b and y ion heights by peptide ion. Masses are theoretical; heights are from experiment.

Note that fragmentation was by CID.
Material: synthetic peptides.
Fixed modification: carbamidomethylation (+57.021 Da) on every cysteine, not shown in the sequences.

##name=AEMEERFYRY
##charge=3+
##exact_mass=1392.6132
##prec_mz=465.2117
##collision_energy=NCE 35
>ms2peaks
(201.087, 40) "b2"
(467.233, 4) "y6++"
(501.246, 2) "y3"
(531.754, 53) "y7++"
(597.274, 100) "y8++"
(648.314, 4) "y4"
(661.795, 24) "y9++"

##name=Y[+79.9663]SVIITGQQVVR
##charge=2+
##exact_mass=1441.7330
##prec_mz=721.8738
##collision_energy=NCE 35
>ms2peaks
(274.187, 5) "y2"
(331.069, 2) "b2"
(373.256, 5) "y3"
(430.137, 19) "b3"
(501.314, 8) "y4"
(543.221, 45) "b4"
(556.843, 5) "y10++"
(629.373, 5) "y5"
(656.305, 45) "b5"
(686.394, 41) "y6"
(757.353, 9) "b6"
(787.442, 100) "y7"
(814.375, 1) "b7"
(900.526, 90) "y8"
(942.433, 5) "b8"
(1013.610, 32) "y9"
(1070.492, 4) "b9"
(1112.679, 1) "y10"
(1169.560, 7) "b10"
(1268.629, 9) "b11"

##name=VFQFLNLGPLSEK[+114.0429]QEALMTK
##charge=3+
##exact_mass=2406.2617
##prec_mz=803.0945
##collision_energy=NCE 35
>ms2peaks
(247.144, 3) "b2"
(248.160, 3) "y2"
(375.203, 9) "b3"
(379.201, 3) "y3"
(410.715, 1) "y7++"
(492.285, 2) "y4"
(522.271, 7) "b4"
(531.784, 4) "y8++"
(563.322, 4) "y5"
(596.306, 4) "y9++"
(635.355, 12) "b5"
(639.822, 8) "y10++"
(692.365, 3) "y6"
(696.364, 3) "y11++"
(744.890, 36) "y12++"
(749.398, 6) "b6"
(773.401, 100) "y13++"
(794.430, 9) "b13++"
(820.423, 6) "y7"
(829.943, 16) "y14++"
(858.459, 3) "b14++"
(862.482, 14) "b7"
(886.964, 65) "y15++"
(919.504, 6) "b8"
(922.981, 1) "b15++"
(943.506, 34) "y16++"
(958.499, 2) "b16++"
(1015.041, 6) "b17++"
(1016.556, 58) "b9"
(1062.561, 4) "y8"
(1081.070, 41) "y18++"
(1129.641, 3) "b10"
(1131.085, 2) "b19++"
(1154.604, 5) "y19++"
(1191.604, 2) "y9"
(1216.672, 1) "b11"
(1278.636, 2) "y10"
(1545.794, 1) "y13"

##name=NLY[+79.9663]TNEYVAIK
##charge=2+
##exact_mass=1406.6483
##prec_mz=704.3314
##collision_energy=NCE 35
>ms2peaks
(228.134, 12) "b2"
(260.197, 4) "y2"
(331.234, 16) "y3"
(430.302, 10) "y4"
(471.164, 16) "b3"
(572.212, 6) "b4"
(590.768, 2) "y9++"
(593.366, 20) "y5"
(647.310, 32) "y10++"
(686.255, 43) "b5"
(722.408, 6) "y6"
(815.297, 7) "b6"
(836.451, 13) "y7"
(937.499, 53) "y8"
(978.360, 4) "b7"
(1077.429, 9) "b8"
(1148.466, 11) "b9"
(1180.529, 100) "y9"
(1261.550, 11) "b10"

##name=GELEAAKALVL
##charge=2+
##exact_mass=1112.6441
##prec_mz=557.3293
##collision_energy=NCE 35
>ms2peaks
(187.071, 1) "b2"
(231.170, 15) "y2"
(300.155, 3) "b3"
(415.292, 3) "y4"
(429.198, 6) "b4"
(442.248, 12) "b9++"
(464.297, 12) "y9++"
(491.782, 100) "b10++"
(500.235, 5) "b5"
(543.386, 8) "y5"
(571.272, 11) "b6"
(614.424, 10) "y6"
(685.461, 11) "y7"
(699.367, 7) "b7"
(770.404, 4) "b8"
(814.503, 6) "y8"
(883.488, 43) "b9"
(927.587, 1) "y9"
(982.557, 29) "b10"